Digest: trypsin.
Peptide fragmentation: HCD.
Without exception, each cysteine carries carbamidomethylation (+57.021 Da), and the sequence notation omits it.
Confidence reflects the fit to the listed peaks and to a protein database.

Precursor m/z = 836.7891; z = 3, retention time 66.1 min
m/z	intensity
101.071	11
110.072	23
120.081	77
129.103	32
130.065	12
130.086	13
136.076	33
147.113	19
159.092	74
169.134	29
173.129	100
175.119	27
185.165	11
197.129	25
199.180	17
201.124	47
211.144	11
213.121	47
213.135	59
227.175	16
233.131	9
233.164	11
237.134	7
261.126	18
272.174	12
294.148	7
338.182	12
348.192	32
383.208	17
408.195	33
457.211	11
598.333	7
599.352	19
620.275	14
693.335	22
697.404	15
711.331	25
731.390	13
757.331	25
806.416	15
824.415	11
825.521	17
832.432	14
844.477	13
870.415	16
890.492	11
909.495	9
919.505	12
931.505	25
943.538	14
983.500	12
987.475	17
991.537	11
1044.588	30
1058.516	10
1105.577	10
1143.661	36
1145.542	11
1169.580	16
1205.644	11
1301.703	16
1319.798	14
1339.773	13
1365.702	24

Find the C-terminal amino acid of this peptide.
Lysine, symbol K.

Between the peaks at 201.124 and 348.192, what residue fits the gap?
The interval measures 147.068 and matches phenylalanine (F), residue mass 147.068.

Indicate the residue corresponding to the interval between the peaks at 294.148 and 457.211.
The two peaks differ by 163.063; this matches tyrosine (Y), residue mass 163.063.

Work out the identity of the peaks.
immonium H: 110.072
immonium F: 120.081
y1-H2O: 129.103
y1-NH3: 130.086
immonium Y: 136.076
y1: 147.113
immonium W: 159.092
int(VP-CO): 169.134
a2: 173.129
int(VP): 197.129
int(II-CO): 199.180
b2: 201.124
int(II): 227.175
int(HV): 237.134
y2: 294.148
int(THV): 338.182
b3: 348.192
int(PVW): 383.208
y3: 457.211
y4: 620.275
y5-CH4SO: 693.335
y5: 757.331
y6-CH4SO: 806.416
b7: 832.432
y6: 870.415
y7-CH4SO: 919.505
b8: 931.505
y7: 983.500
b9: 1044.588
y8-CH4SO: 1105.577
b10: 1143.661
y8: 1169.580
y10-CH4SO: 1301.703
b12: 1339.773
y10: 1365.702

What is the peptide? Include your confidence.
{"SIFVFTHVLVPVWIIHYYM(ox)K": 0.99}

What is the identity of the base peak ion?
m/z 173.129 = a2; the first 2 residues (SI), charge 1+, minus CO.